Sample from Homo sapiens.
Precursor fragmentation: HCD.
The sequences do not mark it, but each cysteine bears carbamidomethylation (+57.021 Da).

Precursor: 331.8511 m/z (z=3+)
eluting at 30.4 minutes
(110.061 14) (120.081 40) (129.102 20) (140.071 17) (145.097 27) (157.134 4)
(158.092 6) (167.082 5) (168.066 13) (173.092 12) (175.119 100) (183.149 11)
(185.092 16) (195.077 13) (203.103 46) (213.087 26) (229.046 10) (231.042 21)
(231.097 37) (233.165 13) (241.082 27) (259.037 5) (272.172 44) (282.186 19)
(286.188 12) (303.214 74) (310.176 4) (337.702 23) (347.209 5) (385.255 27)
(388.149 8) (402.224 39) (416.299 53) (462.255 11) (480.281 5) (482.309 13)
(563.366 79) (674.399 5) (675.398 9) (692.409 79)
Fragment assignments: [(175.119, "y1+"), (303.214, "y2+"), (416.299, "y3+"), (563.366, "y4+"), (282.186, "y4++"), (692.409, "y5+"), (173.092, "b2+"), (158.092, "y1-NH3+"), (286.188, "y2-NH3+"), (674.399, "y5-H2O+"), (337.702, "y5-H2O++"), (402.224, "y6-H2O++"), (145.097, "a2+"), (203.103, "int TE-CO"), (213.087, "int TE-H2O"), (231.097, "int TE"), (120.081, "immonium F")]
Suggested sequence: ATEEFIKR (99%)
Modified residues: none; Molecular formula: C44H72N12O14; Share of listed intensity explained: 68%; Measured neutral mass: 992.531 Da; Stretches of unproven order: A1-T2